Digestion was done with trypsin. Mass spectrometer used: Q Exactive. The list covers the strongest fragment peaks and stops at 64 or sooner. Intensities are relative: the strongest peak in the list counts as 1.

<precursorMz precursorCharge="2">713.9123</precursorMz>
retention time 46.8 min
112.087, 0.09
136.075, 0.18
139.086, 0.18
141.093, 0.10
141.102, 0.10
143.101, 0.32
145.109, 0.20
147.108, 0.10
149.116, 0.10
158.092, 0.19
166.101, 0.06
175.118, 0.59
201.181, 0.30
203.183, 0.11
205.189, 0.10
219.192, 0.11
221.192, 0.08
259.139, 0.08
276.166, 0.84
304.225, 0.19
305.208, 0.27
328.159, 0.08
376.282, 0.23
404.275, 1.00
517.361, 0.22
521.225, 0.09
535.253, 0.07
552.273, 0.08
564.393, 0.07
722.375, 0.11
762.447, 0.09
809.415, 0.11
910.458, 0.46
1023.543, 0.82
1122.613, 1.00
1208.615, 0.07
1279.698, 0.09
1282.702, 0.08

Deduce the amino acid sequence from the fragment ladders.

For precursor m/z 713.9123 and charge 2+: neutral mass 1425.810 Da.

Reading from the C-terminal end, the y series starts at water plus a proton (19.018):
y1 175.118: +156.100 = R
y2 276.166: +101.048 = T
y4 552.273: +276.107 = maybe E + F; order not shown
y6 722.375: +170.102 = maybe A + V, or G + L/I; order not shown
y7 809.415: +87.040 = S
y8 910.458: +101.043 = T
y9 1023.543: +113.085 = L/I
From the final y ion to the whole peptide (MH+): 403.27 = V with the terminal +304.21

Stepping through the b ions from the N-terminus, beginning from a proton (1.007):
b1 404.275: +403.268 = V with the terminal +304.21
b2 517.361: +113.086 = L/I
b 762.447: +245.086 = maybe M + N; order not shown

From b 762.447, y 722.375 and the neutral mass: 57.00 = G
From b 762.447, y 552.273 and the neutral mass: 113.10 = L/I

Result: [iTRAQ8plex]-VLTSGL{276.107}TR, incomplete where a mass is shown. I and L are not distinguished.

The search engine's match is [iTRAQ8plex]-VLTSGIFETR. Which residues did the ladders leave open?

FE weighs 276.111, for the gap of 276.107.
The peptide's calculated mass is 1425.813 Da.

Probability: 99%
Assignments: 112.087 imm R-NH3, 158.092 y1-NH3, 175.118 y1, 259.139 y2-NH3, 276.166 y2, 305.208 whole tag, 376.282 a1, 404.275 b1, 517.361 b2, 535.253 y4-NH3, 552.273 y4, 722.375 y6, 762.447 b5, 809.415 y7, 910.458 y8, 1023.543 y9